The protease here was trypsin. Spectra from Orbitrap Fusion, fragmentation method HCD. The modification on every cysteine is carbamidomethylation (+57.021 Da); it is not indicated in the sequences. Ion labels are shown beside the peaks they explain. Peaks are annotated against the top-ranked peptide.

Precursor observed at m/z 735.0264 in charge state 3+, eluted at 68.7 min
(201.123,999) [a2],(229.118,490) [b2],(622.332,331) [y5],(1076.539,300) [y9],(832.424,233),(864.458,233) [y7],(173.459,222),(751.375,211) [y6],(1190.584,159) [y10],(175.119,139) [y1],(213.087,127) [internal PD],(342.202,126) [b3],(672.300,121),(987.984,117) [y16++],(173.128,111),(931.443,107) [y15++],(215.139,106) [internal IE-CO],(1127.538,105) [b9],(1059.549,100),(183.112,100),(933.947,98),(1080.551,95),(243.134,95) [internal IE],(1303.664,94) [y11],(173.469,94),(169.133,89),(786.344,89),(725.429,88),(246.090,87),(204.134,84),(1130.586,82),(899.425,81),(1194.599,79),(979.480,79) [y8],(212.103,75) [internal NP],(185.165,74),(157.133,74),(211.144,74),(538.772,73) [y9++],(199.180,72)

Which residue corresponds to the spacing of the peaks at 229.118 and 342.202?
A residue mass of 113.084, that of leucine or isoleucine (L/I), matches the observed gap of 113.084.

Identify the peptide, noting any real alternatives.
DLIEEYHLNPDLEGYNLR
How sure: 99%
Lower-ranked matches: none close